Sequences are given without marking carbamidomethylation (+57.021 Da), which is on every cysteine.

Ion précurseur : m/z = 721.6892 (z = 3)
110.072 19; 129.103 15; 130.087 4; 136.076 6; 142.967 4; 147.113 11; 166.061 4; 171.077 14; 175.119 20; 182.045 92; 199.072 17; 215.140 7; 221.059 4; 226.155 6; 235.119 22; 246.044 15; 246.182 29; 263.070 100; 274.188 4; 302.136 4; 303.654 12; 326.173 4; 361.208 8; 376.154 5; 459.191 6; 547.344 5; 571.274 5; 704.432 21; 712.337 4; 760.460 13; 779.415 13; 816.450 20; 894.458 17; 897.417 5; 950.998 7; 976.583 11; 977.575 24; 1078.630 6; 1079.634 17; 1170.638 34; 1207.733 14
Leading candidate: DM(ox)ITEASQTPKEPTKEDVK, 0.90
Modifications: oxidation on M2
Formula: C90H151N23O36S
Calculated monoisotopic mass: 2162.0413 Da
Precursor mass error: +2.1 ppm
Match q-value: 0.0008
Protein match: Large ribosomal subunit protein mL62 (MRPL58, Q14197)
Protein positions: 156-174
Species: Homo sapiens
Precursor neutral mass: 2162.046 Da
Fragment assignments:
ion	m/z
y(1)-H2O	129.103
y(1)-NH3	130.087
y(1)	147.113
b(2)-CH4SO	199.072
y(2)	246.182
b(2)	263.070
TEA internal	302.136
y(3)	361.208
b(3)	376.154
b(4)-H2O	459.191
PTKED internal	571.274
y(14)++	779.415
y(7)	816.450
y(16)++	894.458
y(17)++	950.998
y(10)	1170.638

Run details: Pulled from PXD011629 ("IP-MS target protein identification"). Antibody cross-linked to CNBr-activated Sepharose 4B, pull-down from membrane or nuclear extracts; target band excised from Coomassie-stained SDS-PAGE, in-gel digested; LC-MS/MS on Q Exactive or LTQ Orbitrap Velos. Sample details: material: SDS-PAGE gel band of immunoprecipitate; treatment: immunoprecipitation with monoclonal antibody; extract: antibody pull-down, in-gel digest. The digesting enzyme was trypsin. For these spectra the fragmentation method was HCD.